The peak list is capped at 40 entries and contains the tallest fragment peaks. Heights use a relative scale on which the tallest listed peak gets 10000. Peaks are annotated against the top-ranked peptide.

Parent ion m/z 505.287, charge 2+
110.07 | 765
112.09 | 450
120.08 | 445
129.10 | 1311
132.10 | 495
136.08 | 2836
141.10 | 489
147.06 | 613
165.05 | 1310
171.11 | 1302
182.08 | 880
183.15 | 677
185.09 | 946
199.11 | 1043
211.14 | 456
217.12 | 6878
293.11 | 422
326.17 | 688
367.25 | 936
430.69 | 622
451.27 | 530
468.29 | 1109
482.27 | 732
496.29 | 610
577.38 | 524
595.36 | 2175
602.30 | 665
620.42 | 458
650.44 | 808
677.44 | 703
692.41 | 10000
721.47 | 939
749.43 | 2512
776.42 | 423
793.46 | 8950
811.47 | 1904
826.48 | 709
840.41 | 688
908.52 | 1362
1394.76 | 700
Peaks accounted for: y2 = 217.12; y7 = 811.47; y8 = 908.52; b2 = 199.11; b4 = 468.29; b7 = 793.46; b4-17 = 451.27; b7-17 = 776.42; a2 = 171.11; precursor-18^2+ = 496.29; int PL-28 = 183.15; int PL = 211.14; int PLD = 326.17; int PLR = 367.25; int RPLD = 482.27; int PLRPL = 577.38; int PLRPLD = 692.41; imm(R-17) = 112.09
Peptide call: TPLRPLDPT, probability 99%
Modifications: none; Chemical formula: C45H76N12O14; Intensity explained: 64%; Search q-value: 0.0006; Taxon: Homo sapiens; Residues the ladder does not order: L3-R4, P5-D7, P8-T9

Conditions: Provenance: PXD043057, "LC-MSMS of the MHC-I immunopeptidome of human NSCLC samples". Organism(s): Homo sapiens. Sample details: material: lung tumor tissue; clinical group: non-small cell lung carcinoma; extract: MHC class I immunoprecipitation (W6/32), eluted peptides. The peptides were measured without protease digestion. The measurements were made on orbitrap.